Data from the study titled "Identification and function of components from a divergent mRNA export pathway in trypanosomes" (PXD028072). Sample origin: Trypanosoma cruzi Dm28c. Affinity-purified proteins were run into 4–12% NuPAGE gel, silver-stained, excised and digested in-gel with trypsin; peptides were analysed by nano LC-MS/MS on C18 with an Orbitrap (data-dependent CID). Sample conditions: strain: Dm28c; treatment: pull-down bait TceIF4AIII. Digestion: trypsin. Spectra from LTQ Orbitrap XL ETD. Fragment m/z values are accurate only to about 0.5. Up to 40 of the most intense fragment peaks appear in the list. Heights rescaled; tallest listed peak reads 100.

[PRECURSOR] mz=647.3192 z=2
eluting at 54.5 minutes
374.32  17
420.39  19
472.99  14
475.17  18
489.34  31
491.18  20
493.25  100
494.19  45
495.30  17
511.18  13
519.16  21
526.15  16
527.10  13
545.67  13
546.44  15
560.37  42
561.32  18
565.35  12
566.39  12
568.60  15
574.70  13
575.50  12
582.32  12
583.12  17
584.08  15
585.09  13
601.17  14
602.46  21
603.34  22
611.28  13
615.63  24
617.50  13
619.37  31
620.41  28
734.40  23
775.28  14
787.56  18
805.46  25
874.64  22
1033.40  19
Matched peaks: {"374.32": "y3+", "489.34": "y4+", "560.37": "y5+", "787.56": "y7+", "874.64": "y8+", "420.39": "b3+", "734.40": "b6+", "805.46": "b7+", "603.34": "b5-H2O+", "561.32": "y5+ 13C"}
Peptide matches:
  [+27.9949]-VYESNLADLNK (90%)
Chemical formula: C56H88N14O21
Theoretical neutral mass: 1292.6248 Da
Explained intensity: 28%
Cleavages seen: 5 of 10
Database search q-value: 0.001
Neutral mass: 1292.624 Da
Order not fixed by the main ion series: V1-E3, N5-L6, L9-K11